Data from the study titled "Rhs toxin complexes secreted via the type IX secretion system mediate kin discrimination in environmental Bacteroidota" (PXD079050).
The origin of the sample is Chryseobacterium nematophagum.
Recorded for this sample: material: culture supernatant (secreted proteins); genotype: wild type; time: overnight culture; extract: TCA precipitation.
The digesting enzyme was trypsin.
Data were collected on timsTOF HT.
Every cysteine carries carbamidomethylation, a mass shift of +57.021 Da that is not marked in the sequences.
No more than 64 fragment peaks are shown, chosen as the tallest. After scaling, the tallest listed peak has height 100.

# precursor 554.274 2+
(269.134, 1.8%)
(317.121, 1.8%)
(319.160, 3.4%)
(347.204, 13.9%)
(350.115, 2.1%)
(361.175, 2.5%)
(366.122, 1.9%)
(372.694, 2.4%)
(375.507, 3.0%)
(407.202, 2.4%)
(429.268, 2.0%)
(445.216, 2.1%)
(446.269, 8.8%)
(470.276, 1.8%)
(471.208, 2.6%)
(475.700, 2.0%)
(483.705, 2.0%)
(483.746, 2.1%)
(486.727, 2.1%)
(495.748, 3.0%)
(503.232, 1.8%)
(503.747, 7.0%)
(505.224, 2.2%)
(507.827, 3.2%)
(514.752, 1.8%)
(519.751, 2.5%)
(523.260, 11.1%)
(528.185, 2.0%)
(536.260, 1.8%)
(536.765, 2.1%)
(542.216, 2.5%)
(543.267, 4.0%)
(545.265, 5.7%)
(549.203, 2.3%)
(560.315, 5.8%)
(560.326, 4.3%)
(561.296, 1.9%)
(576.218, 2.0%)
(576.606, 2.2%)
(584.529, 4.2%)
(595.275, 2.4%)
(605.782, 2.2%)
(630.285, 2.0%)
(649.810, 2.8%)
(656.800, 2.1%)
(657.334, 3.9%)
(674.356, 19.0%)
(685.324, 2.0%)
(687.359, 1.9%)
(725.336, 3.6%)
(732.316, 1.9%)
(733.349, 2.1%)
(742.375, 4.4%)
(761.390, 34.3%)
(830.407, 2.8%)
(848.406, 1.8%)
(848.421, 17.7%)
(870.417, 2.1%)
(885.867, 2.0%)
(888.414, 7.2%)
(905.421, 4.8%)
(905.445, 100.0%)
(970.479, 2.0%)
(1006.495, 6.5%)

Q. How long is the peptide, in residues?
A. 11 amino acid residues.

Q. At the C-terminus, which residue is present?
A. Arginine (R)

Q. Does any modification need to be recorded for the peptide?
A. Modifications to report: none.

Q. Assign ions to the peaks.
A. 347.204 -> y3 +ATR; 446.269 -> y4 +V; 560.315 -> y5 +N; 674.356 -> y6 +N; 761.390 -> y7 +S; 848.421 -> y8 +S; 905.445 -> y9 +G; 1006.495 -> y10 +T; 503.747 -> y10(2+); 657.334 -> y6-NH3; 830.407 -> y8-H2O; 888.414 -> y9-NH3; 545.265 -> precursor-H2O(2+)

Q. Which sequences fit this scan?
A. TTGSSNNVATR (0.99)

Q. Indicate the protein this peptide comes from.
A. T9SS C-terminal target domain-containing protein (D1632_10965, A0A3M7LF37), residues 53 to 63 (shared; other genes: 1).

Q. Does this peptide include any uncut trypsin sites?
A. Zero missed sites.

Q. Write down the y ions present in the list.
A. y3, y4, y5, y6, y7, y8, y9 and y10.

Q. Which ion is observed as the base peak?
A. The ion at m/z 905.445 is y9, corresponding to the last 9 residues (GSSNNVATR), charge 1+.